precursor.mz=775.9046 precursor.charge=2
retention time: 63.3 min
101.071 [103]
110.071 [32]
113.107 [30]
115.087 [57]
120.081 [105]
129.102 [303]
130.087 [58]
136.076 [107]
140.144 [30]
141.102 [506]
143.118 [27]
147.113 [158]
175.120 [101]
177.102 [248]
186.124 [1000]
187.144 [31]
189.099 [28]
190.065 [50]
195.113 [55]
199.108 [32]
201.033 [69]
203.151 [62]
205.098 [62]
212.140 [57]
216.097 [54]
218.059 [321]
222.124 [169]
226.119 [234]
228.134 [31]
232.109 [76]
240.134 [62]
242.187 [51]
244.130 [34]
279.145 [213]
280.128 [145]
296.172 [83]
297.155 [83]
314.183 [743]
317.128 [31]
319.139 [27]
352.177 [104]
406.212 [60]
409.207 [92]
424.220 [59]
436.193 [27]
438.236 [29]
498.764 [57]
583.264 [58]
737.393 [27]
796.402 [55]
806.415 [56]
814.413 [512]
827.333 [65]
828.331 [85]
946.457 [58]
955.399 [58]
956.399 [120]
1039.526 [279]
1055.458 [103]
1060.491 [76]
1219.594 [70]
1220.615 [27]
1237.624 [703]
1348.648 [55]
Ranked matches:
#1 [Carbamidomethyl]-KQPTPQPPVDC[Carbamidomethyl]VK | 70%
#2 K[Carbamidomethyl]QPTPQPPVDC[Carbamidomethyl]VK | 20%
The fragments leave the site open.
From protein: Loricrin (LORICRIN, P23490)
Protein positions: 6-18
Species: Homo sapiens
Precursor neutral mass: 1549.795 Da
Matched peaks, taking the likeliest candidate: 101.071 (Q immonium), 129.102 (y1-H2O), 130.087 (y1-NH3), 147.113 (y1), 186.124 (b1), 195.113 (internal PP), 199.108 (internal PT), 226.119 (internal QP), 296.172 (b2-H2O), 297.155 (b2-NH3), 314.183 (b2), 406.212 (y3), 409.207 (internal PPVD), 424.220 (internal QPTP), 737.393 (b6), 796.402 (y7-H2O), 814.413 (y7), 1039.526 (y9), 1237.624 (y11), 1348.648 (y12-NH3)

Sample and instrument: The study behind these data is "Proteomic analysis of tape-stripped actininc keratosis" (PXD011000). The sample was sourced from Homo sapiens. Experimental condition: material: skin stratum corneum (tape strip); clinical group: normal skin. Digestion: trypsin. Acquisition details: instrument Q Exactive, fragmentation HCD.